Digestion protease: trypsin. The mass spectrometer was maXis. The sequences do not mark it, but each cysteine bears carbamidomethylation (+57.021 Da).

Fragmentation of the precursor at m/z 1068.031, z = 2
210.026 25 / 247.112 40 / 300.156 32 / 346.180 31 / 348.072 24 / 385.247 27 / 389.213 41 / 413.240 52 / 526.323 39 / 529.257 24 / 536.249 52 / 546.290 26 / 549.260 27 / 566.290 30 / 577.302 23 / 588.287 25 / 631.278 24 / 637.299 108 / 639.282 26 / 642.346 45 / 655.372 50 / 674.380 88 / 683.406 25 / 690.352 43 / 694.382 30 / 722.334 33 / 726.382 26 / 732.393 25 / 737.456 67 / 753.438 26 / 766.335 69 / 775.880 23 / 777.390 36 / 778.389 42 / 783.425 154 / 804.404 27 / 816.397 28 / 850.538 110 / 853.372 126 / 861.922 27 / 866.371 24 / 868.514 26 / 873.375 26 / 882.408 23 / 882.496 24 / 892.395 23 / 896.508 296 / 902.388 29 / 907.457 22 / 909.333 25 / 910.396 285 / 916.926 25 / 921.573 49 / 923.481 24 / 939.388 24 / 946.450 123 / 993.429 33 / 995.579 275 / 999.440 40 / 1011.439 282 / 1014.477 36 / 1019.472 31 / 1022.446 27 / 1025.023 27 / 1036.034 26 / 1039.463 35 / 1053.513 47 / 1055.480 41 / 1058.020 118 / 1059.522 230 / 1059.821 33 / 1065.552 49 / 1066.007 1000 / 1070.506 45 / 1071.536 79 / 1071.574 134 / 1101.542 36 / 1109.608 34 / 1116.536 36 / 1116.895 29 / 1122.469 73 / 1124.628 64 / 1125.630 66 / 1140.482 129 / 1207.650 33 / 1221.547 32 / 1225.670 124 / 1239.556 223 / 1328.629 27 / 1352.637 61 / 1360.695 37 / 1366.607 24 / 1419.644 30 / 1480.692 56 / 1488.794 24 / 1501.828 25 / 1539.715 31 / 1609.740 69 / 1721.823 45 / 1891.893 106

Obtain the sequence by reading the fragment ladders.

Precursor neutral mass is 2134.047 Da (m/z 1068.031, charge state 2+).

y series, read from the C-terminus, beginning at water plus a proton (19.018):
y? 389.213: +370.195 = an unread stretch
y? 536.249: +147.036 = M(+15.99)
y? 637.299: +101.050 = T
y? 766.335: +129.036 = E
y? 853.372: +87.037 = S
y? 910.396: +57.024 = G
y? 1011.439: +101.043 = T
y? 1140.482: +129.043 = E
y? 1239.556: +99.074 = V
y? 1352.637: +113.081 = L/I
y? 1480.692: +128.055 = Q
y? 1609.740: +129.048 = E
What remains between the final y ion and the whole peptide (MH+)? 525.31 = an unread stretch

With a proton (1.007) as the starting point, the b ladder from the N-terminus reads:
b? 300.156: +299.149 = a gap, perhaps L/I + W
b? 413.240: +113.084 = L/I
b? 526.323: +113.083 = L/I
b? 655.372: +129.049 = E
b? 783.425: +128.053 = Q
b? 896.508: +113.083 = L/I
b? 995.579: +99.071 = V
b? 1124.628: +129.049 = E
b? 1225.670: +101.042 = T

So far the sequence reads <gap 299.149>LLEQLVETGSETM[Oxidation]<gap 370.195>, with masses in place of the unread parts. L is written for L/I.

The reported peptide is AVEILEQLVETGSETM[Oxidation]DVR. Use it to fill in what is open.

Gap 299.149 -> AVE (299.148)
Gap 370.195 -> DVR (370.196)
Whole peptide: calculated 2134.046 Da, measured 2134.047.

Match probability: 99%
Peak labels:
  389.213 y3
  536.249 y4
  637.299 y5
  766.335 y6
  853.372 y7
  910.396 y8
  1011.439 y9
  1140.482 y10
  1239.556 y11
  1352.637 y12
  1480.692 y13
  1609.740 y14
  861.922 y15(2+)
  300.156 b3
  413.240 b4
  526.323 b5
  655.372 b6
  783.425 b7
  896.508 b8
  995.579 b9
  1124.628 b10
  1225.670 b11
  892.395 y8-18
  993.429 y9-18
  1122.469 y10-18
  1221.547 y11-18
  1207.650 b11-18
  385.247 a4
  868.514 a8
  1036.034 precursor-64(2+)
  1059.522 precursor-17(2+)
  1125.630 b10 13C